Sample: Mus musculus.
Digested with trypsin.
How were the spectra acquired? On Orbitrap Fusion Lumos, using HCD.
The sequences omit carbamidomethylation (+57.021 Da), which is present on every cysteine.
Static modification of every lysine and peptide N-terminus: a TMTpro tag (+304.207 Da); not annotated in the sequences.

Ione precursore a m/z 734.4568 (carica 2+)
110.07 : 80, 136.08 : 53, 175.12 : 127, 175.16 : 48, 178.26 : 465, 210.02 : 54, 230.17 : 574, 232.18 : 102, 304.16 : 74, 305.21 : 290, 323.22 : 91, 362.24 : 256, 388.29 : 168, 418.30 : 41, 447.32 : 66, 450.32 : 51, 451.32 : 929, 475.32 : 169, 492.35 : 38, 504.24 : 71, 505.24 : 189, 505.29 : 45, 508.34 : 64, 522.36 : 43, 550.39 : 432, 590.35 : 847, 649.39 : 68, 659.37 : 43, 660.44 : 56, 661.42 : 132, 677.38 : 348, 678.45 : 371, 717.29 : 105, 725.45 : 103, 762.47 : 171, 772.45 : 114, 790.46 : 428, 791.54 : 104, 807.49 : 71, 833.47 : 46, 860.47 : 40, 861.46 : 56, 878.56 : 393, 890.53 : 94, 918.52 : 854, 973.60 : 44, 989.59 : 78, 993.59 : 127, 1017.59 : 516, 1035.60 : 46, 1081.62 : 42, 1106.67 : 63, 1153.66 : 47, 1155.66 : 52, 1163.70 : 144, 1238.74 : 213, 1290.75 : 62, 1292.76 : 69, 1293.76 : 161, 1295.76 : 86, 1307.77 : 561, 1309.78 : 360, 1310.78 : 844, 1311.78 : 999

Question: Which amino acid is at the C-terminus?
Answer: Lysine, i.e. K.

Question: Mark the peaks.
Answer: 451.32 is y_1 +K, 550.39 is y_2 +V, 678.45 is y_3 +Q, 791.54 is y_4 +L, 878.56 is y_5 +S, 993.59 is y_6 +D, 1106.67 is y_7 +L, 362.24 is b_1 +G, 475.32 is b_2 +L, 590.35 is b_3 +D, 677.38 is b_4 +S, 790.46 is b_5 +L, 918.52 is b_6 +Q, 1017.59 is b_7 +V, 660.44 is y_3-H2O, 661.42 is y_3-NH3, 659.37 is b_4-H2O, 772.45 is b_5-H2O, 447.32 is a_2, 649.39 is a_4, 762.47 is a_5, 890.53 is a_6, 989.59 is a_7, 725.45 is p-H2O++, 305.21 is whole tag

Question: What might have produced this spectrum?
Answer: GLDSLQVK (0.99)

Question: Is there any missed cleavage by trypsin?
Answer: No, none.

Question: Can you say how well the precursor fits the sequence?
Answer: The mass error is +2.5 ppm, as the calculated m/z is 734.4550.